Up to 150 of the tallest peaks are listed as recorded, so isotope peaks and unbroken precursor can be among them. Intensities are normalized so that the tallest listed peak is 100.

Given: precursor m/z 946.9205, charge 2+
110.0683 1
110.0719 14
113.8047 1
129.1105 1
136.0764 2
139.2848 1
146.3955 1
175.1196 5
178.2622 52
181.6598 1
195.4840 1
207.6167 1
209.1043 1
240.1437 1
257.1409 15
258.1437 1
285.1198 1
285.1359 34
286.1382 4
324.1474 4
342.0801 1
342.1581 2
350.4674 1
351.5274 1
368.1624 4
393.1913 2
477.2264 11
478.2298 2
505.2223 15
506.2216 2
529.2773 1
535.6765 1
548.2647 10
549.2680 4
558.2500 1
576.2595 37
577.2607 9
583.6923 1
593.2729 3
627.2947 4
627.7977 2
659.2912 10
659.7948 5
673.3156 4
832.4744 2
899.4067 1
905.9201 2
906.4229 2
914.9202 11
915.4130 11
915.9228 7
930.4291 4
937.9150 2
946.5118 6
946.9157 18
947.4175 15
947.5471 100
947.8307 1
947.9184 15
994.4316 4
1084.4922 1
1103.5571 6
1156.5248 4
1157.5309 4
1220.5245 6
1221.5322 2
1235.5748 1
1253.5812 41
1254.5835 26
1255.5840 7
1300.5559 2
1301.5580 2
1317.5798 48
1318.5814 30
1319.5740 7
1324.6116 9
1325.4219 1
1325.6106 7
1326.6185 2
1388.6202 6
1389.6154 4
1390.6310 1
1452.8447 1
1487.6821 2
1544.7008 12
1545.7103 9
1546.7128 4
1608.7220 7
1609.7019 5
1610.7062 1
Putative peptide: HFGYAPPEGQSEAEM[Oxidation]AR
Reliability: high
Not ruled out: -
Mods: oxidation on M15
Elemental formula: C81H117N23O28S
Explained intensity: 70%
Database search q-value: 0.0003
Protein match: Probable alkanal monooxygenase (Bacterial liciferase alpha chain) like protein (RHE_CH02675, Q2K6U0)
Residues whose order the peaks leave open: H1-F2, P7-E8, G9-Q10, S11-E12, A13-E14, M15-A16
Ions assigned:
110.0719	imm H
136.0764	imm Y
175.1196	y1
257.1409	a2
258.1437	a2 isotope
285.1359	b2
286.1382	b2 isotope
324.1474	b3-H2O
342.1581	b3
368.1624	FGY internal
393.1913	y3
477.2264	a4
478.2298	a4 isotope
505.2223	b4
506.2216	b4 isotope
529.2773	y5-CH4SO
548.2647	a5
549.2680	a5 isotope
558.2500	b5-H2O
576.2595	b5
577.2607	b5 isotope
593.2729	y5
627.2947	y12-CH4SO++
627.7977	y12-CH4SO++ isotope
659.2912	y12++
659.7948	y12++ isotope
673.3156	b6
899.4067	b8
914.9202	prec-CH4SO++
930.4291	y9-CH4SO
937.9150	prec-H2O++
946.9157	prec++
947.4175	prec++ isotope
947.9184	prec++ 2nd isotope
994.4316	y9
1084.4922	b10
1156.5248	y11-CH4SO
1157.5309	y11-CH4SO isotope
1220.5245	y11
1221.5322	y11 isotope
1253.5812	y12-CH4SO
1254.5835	y12-CH4SO isotope
1255.5840	y12-CH4SO 2nd isotope
1300.5559	b12
1301.5580	b12 isotope
1317.5798	y12
1318.5814	y12 isotope
1319.5740	y12 2nd isotope
1324.6116	y13-CH4SO
1325.6106	y13-CH4SO isotope
1326.6185	y13-CH4SO 2nd isotope
1388.6202	y13
1389.6154	y13 isotope
1487.6821	y14-CH4SO
1544.7008	y15-CH4SO
1545.7103	y15-CH4SO isotope
1546.7128	y15-CH4SO 2nd isotope

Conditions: This one is from Rhizobium etli CFN 42. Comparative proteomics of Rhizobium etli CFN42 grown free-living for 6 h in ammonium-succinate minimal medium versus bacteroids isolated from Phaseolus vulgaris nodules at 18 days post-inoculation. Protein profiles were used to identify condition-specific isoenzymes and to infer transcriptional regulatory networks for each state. Conditions of this sample: strain: CFN42; material: bacteroids from root nodules; setting: symbiosis with Phaseolus vulgaris; time: 18 days post-inoculation. The proteins were cleaved with trypsin. Fragment spectra were generated by HCD and measured on LTQ.